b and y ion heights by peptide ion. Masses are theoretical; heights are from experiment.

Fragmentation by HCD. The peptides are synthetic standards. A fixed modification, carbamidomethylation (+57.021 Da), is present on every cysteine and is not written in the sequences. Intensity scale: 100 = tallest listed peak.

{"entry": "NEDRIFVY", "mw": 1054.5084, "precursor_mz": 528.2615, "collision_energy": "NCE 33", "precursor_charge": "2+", "msms": [[182.081, 99, "y1"], [244.093, 5, "b2"], [281.150, 16, "y2"], [515.221, 19, "b4"], [628.305, 36, "b5"], [775.373, 100, "b6"], [812.430, 29, "y6"], [874.442, 45, "b7"]]}

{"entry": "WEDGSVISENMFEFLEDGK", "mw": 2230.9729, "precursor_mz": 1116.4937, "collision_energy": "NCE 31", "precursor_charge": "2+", "msms": [[147.113, 19, "y1"], [204.134, 43, "y2"], [316.129, 62, "b2"], [319.161, 55, "y3"], [431.156, 19, "b3"], [448.204, 49, "y4"], [561.288, 81, "y5"], [575.210, 15, "b5"], [674.278, 16, "b6"], [708.356, 75, "y6"], [787.362, 19, "b7"], [837.399, 44, "y7"], [984.467, 47, "y8"], [1115.508, 17, "y9"], [1229.551, 39, "y10"], [1358.593, 20, "y11"], [1445.625, 100, "y12"], [1558.709, 59, "y13"], [1657.778, 10, "y14"]]}

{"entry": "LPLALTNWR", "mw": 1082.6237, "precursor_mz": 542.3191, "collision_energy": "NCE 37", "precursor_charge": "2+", "msms": [[175.119, 9, "y1"], [211.144, 55, "b2"], [324.228, 5, "b3"], [361.198, 5, "y2"], [395.265, 8, "b4"], [475.241, 7, "y3"], [485.777, 10, "y8++"], [576.289, 29, "y4"], [689.373, 36, "y5"], [760.410, 100, "y6"], [873.494, 58, "y7"], [970.547, 13, "y8"]]}

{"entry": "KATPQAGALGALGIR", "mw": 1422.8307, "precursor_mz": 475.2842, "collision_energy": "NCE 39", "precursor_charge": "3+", "msms": [[175.119, 32, "y1"], [200.139, 4, "b2"], [229.658, 2, "y4++"], [263.653, 10, "b5++"], [288.203, 3, "y2"], [299.171, 18, "b6++"], [301.187, 7, "b3"], [327.682, 6, "b7++"], [345.224, 31, "y3"], [350.229, 4, "y7++"], [363.201, 2, "b8++"], [414.259, 1, "y9++"], [449.777, 3, "y10++"], [458.309, 25, "y4"], [526.298, 14, "b5"], [529.346, 15, "y5"], [586.367, 100, "y6"], [597.336, 3, "b6"], [654.357, 20, "b7"], [699.451, 33, "y7"], [725.394, 25, "b8"], [770.488, 5, "y8"], [827.510, 14, "y9"], [895.500, 2, "b10"], [898.547, 9, "y10"], [966.537, 2, "b11"]]}

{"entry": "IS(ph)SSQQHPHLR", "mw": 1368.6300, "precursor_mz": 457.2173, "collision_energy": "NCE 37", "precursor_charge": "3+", "msms": [[175.119, 21, "y1"], [213.135, 1, "y3++"], [261.661, 4, "y4++"], [288.203, 8, "y2"], [330.190, 4, "y5++"], [425.262, 10, "y3"], [501.765, 3, "y8++"], [522.315, 100, "y4"], [545.281, 2, "y9++"], [659.374, 27, "y5"], [787.432, 12, "y6"], [915.491, 4, "y7"]]}

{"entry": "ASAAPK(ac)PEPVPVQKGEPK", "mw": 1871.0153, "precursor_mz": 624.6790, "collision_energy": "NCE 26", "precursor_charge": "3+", "msms": [[159.076, 3, "b2"], [230.114, 16, "b3"], [244.166, 6, "y2"], [301.151, 14, "b4"], [430.230, 1, "y4"], [441.756, 12, "y8++"], [539.816, 5, "y10++"], [568.309, 3, "b6"], [652.864, 21, "y12++"], [665.362, 2, "b7"], [686.383, 2, "y6"], [737.917, 5, "y13++"], [786.443, 100, "y14++"], [794.404, 2, "b8"], [821.962, 12, "y15++"], [857.480, 5, "y16++"], [882.504, 13, "y8"], [900.996, 2, "y17++"], [990.525, 1, "b10"], [1078.625, 6, "y10"], [1304.721, 19, "y12"]]}

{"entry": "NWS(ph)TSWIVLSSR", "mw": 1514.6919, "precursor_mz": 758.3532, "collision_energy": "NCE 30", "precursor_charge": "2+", "msms": [[175.119, 36, "y1"], [262.151, 17, "y2"], [301.130, 74, "b2"], [349.183, 70, "y3"], [462.267, 88, "y4"], [468.128, 15, "b3"], [561.336, 100, "y5"], [674.420, 94, "y6"], [701.332, 26, "y11++"], [860.499, 82, "y7"], [947.531, 88, "y8"], [1048.579, 91, "y9"], [1215.577, 67, "y10"]]}

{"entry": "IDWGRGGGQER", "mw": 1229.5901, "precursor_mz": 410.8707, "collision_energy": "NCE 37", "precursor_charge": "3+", "msms": [[175.119, 42, "y1"], [229.118, 5, "b2"], [304.162, 3, "y2"], [371.685, 5, "b7++"], [380.196, 2, "y7++"], [400.196, 4, "b8++"], [408.707, 21, "y8++"], [489.242, 4, "y4"], [501.747, 100, "y9++"], [528.747, 1, "b10++"], [546.263, 8, "y5"], [559.260, 37, "y10++"], [603.284, 42, "y6"], [742.363, 6, "b7"], [799.385, 37, "b8"]]}

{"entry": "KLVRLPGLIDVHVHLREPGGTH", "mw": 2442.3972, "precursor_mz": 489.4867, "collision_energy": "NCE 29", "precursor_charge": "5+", "msms": [[156.077, 62, "y1"], [242.186, 2, "b2"], [257.124, 2, "y2"], [335.174, 5, "y9+++"], [368.197, 7, "y10+++"], [413.883, 23, "y11+++"], [433.728, 7, "y8++"], [439.303, 5, "b8++"], [446.906, 100, "y12+++"], [447.950, 4, "b12+++"], [468.220, 5, "y5"], [485.248, 8, "y13+++"], [495.845, 3, "b9++"], [502.257, 35, "y9++"], [522.943, 7, "y14+++"], [551.791, 52, "y10++"], [553.358, 36, "b10++"], [560.637, 2, "y15+++"], [602.892, 7, "b11++"], [610.440, 2, "b5"], [611.995, 4, "y17+++"], [620.321, 11, "y11++"], [669.855, 4, "y12++"], [671.422, 2, "b12++"], [727.368, 12, "y13++"], [783.910, 3, "y14++"], [866.448, 3, "y8"], [877.598, 2, "b8"]]}

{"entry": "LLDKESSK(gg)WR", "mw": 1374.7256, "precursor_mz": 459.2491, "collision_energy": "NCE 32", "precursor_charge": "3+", "msms": [[175.119, 38, "y1"], [227.175, 16, "b2"], [361.198, 31, "y2"], [517.773, 52, "y7++"], [575.286, 86, "y8++"], [599.340, 8, "b5"], [603.336, 42, "y3"], [631.828, 71, "y9++"], [690.368, 25, "y4"], [777.400, 100, "y5"], [906.443, 97, "y6"], [1034.538, 5, "y7"]]}

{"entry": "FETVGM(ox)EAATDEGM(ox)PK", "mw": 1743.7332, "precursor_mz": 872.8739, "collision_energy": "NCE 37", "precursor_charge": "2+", "msms": [[147.113, 8, "y1"], [244.166, 56, "y2"], [277.118, 100, "b2"], [378.166, 42, "b3"], [391.201, 6, "y3"], [448.222, 19, "y4"], [577.265, 20, "y5"], [692.292, 12, "y6"], [793.340, 21, "y7"], [864.377, 25, "y8"], [935.414, 24, "y9"], [1064.456, 13, "y10"], [1268.513, 9, "y12"]]}